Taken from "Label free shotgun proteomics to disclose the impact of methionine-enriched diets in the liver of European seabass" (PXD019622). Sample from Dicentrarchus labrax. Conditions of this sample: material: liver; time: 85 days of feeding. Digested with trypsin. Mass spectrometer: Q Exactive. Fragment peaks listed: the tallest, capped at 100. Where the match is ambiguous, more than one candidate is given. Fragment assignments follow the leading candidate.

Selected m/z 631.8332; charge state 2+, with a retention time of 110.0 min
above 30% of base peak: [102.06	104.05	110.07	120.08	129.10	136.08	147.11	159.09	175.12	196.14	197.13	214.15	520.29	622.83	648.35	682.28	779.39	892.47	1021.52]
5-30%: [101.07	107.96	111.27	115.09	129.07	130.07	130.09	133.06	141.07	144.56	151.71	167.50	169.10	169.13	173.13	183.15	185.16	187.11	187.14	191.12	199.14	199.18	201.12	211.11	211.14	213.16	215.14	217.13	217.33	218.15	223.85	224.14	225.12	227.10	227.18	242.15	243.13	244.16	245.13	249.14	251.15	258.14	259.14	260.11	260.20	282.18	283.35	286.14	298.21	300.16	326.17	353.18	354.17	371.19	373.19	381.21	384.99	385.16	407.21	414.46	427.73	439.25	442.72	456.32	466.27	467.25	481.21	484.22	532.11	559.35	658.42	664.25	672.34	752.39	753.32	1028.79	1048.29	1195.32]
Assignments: 175.12 (y1), 407.21 (y3), 520.29 (y4), 648.35 (y5), 779.39 (y6), 892.47 (y7), 1021.52 (y8), 242.15 (b2), 371.19 (b3), 259.14 (y2-17), 224.14 (b2-18), 225.12 (b2-17), 353.18 (b3-18), 354.17 (b3-17), 466.27 (b4-18), 467.25 (b4-17), 101.07 (a1), 214.15 (a2), 622.83 (precursor-18^2+), 373.19 (internal LMQ), 102.06 (immonium E), 104.05 (immonium M)
Candidate: QLELMQIMTR
Estimated probability: 99%
Modifications: none; Chemical formula: C53H95N15O16S2; Theoretical neutral mass: 1261.6523 Da; Bond coverage: 7 of 9; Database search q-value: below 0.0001; From protein: Caspase-3 (CASP3, A0A8C4H3N6); Order not fixed by the main ion series: Q1-L2, M8-T9